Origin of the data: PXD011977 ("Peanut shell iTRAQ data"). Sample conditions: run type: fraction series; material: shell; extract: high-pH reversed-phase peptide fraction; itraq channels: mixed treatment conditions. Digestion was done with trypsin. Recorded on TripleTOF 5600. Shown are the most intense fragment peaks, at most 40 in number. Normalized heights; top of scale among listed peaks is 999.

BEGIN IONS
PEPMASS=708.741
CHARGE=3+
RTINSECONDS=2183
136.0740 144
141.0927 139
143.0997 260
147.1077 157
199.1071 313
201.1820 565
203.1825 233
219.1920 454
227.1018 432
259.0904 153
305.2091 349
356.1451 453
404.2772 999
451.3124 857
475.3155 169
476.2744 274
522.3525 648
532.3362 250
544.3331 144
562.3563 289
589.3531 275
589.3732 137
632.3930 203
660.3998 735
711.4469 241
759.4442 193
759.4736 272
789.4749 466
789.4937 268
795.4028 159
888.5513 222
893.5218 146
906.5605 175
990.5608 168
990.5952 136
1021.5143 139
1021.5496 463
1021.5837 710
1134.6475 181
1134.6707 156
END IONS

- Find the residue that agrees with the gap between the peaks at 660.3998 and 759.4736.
  Peak-to-peak difference 99.0738; matches valine (V), residue mass 99.0684.

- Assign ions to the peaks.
  451.3124 → y1 +K[+304.2054]
522.3525 → y2 +A
893.5218 → y5 +EEI
990.5608 → y6 +P
404.2772 → b1 +[+304.2054]-V
532.3362 → b2 +Q
589.3531 → b3 +G
660.3998 → b4 +A
759.4736 → b5 +V
1021.5496 → b7 +FD
1134.6475 → b8 +L
759.4442 → y11-H2O(2+)
199.1071 → internal-PE-CO
227.1018 → internal-PE
259.0904 → internal-EE
356.1451 → internal-PEE
305.2091 → tag ion

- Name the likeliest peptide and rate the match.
    [+304.2054]-VQGAVFDLPEEIAK[+304.2054]	high, 99%

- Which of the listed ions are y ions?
  y1, y2, y5 and y6.

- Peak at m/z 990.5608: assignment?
  Assignment for m/z 990.5608: y6, i.e. the last 6 residues (PEEIAK), charge 1+.

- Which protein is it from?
  RNA helicase (Ahy_A06g027246, A0A445CN09), residues 614 to 627; number of other genes with the same peptide: 1.

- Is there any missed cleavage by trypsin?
  None present.